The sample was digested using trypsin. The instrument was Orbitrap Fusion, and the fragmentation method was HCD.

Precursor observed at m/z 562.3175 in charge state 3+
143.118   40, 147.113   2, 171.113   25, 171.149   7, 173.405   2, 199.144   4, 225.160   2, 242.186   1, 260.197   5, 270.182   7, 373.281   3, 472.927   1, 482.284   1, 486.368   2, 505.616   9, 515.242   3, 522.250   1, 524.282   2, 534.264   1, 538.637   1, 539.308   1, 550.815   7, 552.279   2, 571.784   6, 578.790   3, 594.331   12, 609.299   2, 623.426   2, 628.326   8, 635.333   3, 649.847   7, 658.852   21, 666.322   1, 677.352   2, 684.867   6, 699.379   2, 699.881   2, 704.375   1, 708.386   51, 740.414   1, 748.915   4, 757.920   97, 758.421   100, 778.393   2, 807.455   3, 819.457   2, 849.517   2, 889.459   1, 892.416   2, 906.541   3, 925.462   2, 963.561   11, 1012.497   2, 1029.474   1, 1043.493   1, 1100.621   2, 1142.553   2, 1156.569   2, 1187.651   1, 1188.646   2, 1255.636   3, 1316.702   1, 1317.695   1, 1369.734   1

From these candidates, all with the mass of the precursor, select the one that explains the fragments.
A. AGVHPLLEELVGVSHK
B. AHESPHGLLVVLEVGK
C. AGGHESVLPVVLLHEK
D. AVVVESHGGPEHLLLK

The answer is D. The counts of b and y ions that match are 2 for A, 2 for B, 2 for C and 20 for D.

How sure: 0.99
Peaks accounted for: a2 at 143.118, y1 at 147.113, b2 at 171.113, int(VV-28) at 171.149, int(VV) at 199.144, a3 at 242.186, y2 at 260.197, b3 at 270.182, y3 at 373.281, y9(2+) at 482.284, y4 at 486.368, y14(3+) at 505.616, y15(3+) at 538.637, y10(2+) at 550.815, y11(2+) at 594.331, y5 at 623.426, y12-18(2+) at 649.847, y12(2+) at 658.852, y13-18(2+) at 699.379, y13-18(2+) iso1 at 699.881, b7-18 at 704.375, y13(2+) at 708.386, y14-18(2+) at 748.915, y14(2+) at 757.920, y14(2+) iso1 at 758.421, y15(2+) at 807.455, y7 at 849.517, y8 at 906.541, y9 at 963.561, y10 at 1100.621, y11 at 1187.651, y11 iso1 at 1188.646, y12 at 1316.702, y12 iso1 at 1317.695